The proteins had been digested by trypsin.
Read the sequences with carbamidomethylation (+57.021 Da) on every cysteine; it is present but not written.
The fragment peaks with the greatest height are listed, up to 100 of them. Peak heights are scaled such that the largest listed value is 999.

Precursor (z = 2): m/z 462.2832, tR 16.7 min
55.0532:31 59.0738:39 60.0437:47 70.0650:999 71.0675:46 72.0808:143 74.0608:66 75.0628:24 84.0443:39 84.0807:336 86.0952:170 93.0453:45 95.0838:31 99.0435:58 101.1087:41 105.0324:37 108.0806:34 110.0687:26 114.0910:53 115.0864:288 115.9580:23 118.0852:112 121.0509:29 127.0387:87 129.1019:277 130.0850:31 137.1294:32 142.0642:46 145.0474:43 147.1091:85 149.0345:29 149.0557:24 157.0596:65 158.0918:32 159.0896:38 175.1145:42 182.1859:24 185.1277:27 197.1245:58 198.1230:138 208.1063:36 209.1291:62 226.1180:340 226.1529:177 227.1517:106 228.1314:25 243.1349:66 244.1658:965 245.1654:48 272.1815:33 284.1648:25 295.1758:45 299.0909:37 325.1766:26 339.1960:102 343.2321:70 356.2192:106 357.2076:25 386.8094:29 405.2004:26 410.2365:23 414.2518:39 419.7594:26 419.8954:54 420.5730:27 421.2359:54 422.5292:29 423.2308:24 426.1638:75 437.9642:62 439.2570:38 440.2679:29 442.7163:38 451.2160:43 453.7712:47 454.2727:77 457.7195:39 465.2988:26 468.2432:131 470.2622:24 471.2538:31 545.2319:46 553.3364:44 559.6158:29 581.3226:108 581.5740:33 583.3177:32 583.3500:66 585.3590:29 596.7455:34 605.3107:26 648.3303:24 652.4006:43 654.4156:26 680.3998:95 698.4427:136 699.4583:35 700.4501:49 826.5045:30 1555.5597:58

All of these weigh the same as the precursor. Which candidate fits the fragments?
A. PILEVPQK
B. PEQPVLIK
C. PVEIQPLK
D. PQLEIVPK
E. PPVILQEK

Answer: D (PQLEIVPK).

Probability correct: 99%
Fragment matches: 70.0650 -> imm P, 244.1658 -> y2, 226.1180 -> b2, 84.0807 -> imm K-NH3, 129.1019 -> y1-H2O, 226.1529 -> y2-H2O, 86.0952 -> imm L/I, 72.0808 -> imm V, 198.1230 -> a2, 698.4427 -> y6, 468.2432 -> b4, 581.3226 -> b5, 356.2192 -> int. LEI, 339.1960 -> b3, 680.3998 -> b6, 343.2321 -> y3, 243.1349 -> int. LE, 453.7712 -> prec-NH3++, 71.0675 -> imm P isotope, 553.3364 -> a5, 652.4006 -> a6, 451.2160 -> b4-NH3, 84.0443 -> imm E-H2O, 439.2570 -> int. EIVP, 208.1063 -> b2-H2O, 130.0850 -> y1-NH3, 826.5045 -> y7, 585.3590 -> y5